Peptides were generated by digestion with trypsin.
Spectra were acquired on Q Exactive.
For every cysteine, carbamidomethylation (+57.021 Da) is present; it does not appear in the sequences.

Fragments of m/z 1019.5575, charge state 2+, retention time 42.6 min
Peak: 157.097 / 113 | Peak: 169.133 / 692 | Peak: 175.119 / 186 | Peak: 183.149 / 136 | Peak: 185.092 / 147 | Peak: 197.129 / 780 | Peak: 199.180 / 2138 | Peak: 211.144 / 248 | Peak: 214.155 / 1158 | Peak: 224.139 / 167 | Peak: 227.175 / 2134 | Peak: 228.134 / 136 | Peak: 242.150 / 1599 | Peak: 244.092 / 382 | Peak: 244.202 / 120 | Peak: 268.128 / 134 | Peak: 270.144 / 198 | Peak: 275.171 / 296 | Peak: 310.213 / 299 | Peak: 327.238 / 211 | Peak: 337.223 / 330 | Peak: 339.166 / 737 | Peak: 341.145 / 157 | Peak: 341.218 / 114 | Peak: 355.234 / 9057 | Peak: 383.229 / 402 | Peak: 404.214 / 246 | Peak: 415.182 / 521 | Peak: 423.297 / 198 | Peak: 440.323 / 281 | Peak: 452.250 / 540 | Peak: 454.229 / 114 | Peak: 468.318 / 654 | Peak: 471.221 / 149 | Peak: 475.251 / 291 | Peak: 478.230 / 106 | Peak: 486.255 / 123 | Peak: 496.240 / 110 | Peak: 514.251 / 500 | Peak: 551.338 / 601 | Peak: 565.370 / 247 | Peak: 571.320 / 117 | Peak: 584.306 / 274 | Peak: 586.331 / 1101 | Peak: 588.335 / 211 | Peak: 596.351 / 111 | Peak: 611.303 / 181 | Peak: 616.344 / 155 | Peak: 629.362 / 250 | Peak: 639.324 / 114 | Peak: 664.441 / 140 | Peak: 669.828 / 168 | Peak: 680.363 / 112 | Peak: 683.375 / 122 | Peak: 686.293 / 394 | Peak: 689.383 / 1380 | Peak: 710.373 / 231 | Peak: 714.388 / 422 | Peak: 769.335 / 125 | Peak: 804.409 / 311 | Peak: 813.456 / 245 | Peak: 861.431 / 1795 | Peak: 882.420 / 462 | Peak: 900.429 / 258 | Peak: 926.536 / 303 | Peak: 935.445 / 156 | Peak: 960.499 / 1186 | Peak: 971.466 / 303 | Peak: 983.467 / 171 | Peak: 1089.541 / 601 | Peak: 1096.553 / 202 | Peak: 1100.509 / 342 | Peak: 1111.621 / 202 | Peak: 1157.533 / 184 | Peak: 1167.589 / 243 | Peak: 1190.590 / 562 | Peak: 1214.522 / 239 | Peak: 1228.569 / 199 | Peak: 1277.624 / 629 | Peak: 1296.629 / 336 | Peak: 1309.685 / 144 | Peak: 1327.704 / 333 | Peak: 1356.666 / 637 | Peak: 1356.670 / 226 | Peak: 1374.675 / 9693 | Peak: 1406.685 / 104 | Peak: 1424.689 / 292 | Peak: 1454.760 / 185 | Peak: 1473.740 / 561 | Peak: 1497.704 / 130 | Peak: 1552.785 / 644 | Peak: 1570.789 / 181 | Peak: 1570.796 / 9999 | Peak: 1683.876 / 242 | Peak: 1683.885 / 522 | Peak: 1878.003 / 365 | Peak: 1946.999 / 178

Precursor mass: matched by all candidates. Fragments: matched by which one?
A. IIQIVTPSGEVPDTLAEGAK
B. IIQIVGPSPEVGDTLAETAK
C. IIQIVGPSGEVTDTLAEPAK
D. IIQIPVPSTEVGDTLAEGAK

Answer: D (IIQIPVPSTEVGDTLAEGAK).

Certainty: 0.99
Peak labels: 275.171 is y3+ +GAK | 404.214 is y4+ +E | 475.251 is y5+ +A | 588.335 is y6+ +L | 689.383 is y7+ +T | 804.409 is y8+ +D | 861.431 is y9+ +G | 960.499 is y10+ +V | 1089.541 is y11+ +E | 1190.590 is y12+ +T | 1277.624 is y13+ +S | 1374.675 is y14+ +P | 1473.740 is y15+ +V | 1570.796 is y16+ +P | 1683.876 is y17+ +I | 227.175 is b2+ +II | 355.234 is b3+ +Q | 468.318 is b4+ +I | 565.370 is b5+ +P | 664.441 is b6+ +V | 1356.666 is y14-H2O+ | 1552.785 is y16-H2O+ | 337.223 is b3-H2O+ | 199.180 is a2+ | 327.238 is a3+ | 440.323 is a4+ | 157.097 is VG internal | 169.133 is PV-CO internal | 183.149 is IP-CO internal | 185.092 is PS internal | 197.129 is PV internal | 211.144 is IP internal | 214.155 is IQ-CO internal | 242.150 is IQ internal | 310.213 is IPV internal | 415.182 is PSTE internal | 514.251 is PSTEV internal | 611.303 is PVPSTE internal